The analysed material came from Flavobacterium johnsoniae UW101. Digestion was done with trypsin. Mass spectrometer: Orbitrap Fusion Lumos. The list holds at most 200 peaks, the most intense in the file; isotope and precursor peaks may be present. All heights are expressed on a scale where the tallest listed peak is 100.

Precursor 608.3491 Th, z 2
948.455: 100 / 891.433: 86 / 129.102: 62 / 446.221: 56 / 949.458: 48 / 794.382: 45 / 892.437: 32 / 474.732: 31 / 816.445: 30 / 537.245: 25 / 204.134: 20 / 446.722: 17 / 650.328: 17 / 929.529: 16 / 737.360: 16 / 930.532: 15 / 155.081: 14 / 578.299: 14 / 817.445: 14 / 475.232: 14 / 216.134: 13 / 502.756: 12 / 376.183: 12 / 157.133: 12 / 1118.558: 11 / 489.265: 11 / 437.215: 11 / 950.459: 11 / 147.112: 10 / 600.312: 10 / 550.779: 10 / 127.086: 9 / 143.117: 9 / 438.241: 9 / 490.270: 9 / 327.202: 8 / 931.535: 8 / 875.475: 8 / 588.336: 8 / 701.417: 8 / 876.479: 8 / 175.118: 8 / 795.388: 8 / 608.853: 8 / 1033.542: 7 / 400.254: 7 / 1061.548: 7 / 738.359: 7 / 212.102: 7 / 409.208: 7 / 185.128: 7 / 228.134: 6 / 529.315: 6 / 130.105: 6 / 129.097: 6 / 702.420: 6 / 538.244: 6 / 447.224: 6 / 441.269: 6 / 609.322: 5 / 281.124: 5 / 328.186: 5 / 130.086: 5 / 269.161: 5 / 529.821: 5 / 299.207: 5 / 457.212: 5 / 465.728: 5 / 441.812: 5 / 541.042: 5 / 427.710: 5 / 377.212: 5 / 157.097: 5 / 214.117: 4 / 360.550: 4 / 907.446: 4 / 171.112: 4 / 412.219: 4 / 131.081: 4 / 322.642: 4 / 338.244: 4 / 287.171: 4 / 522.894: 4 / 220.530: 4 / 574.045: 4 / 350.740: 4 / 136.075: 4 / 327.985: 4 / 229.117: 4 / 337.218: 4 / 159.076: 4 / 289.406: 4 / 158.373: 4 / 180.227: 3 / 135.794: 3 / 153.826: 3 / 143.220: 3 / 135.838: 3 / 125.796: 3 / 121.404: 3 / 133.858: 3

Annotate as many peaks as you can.
147.112 is y1 +K, 204.134 is y2 +G, 376.183 is y4 +GD, 489.265 is y5 +L, 588.336 is y6 +V, 701.417 is y7 +L, 816.445 is y8 +D, 929.529 is y9 +I, 529.315 is y10++ +K, 159.076 is b2 +AS, 287.171 is b3 +K, 400.254 is b4 +I, 129.102 is y1-H2O, 130.086 is y1-NH3, 269.161 is b3-H2O, 131.081 is a2, 130.105 is y1-H2O M+1, 529.821 is y10++ M+1, 702.420 is y7 M+1, 817.445 is y8 M+1, 930.532 is y9 M+1, 931.535 is y9 M+2

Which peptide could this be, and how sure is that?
{"ASKIDLVLGDGK": "almost certain"}
Apparently also in the isolation window: VGIGPGSIC(+57.02)TTR [z=2] - 157.097 is b2, 175.118 is y1, 327.202 is b4, 377.212 is y3, 537.245 is y4, 650.328 is y5, 737.360 is y6, 794.382 is y7, 891.433 is y8, 948.455 is y9, 1118.558 is y11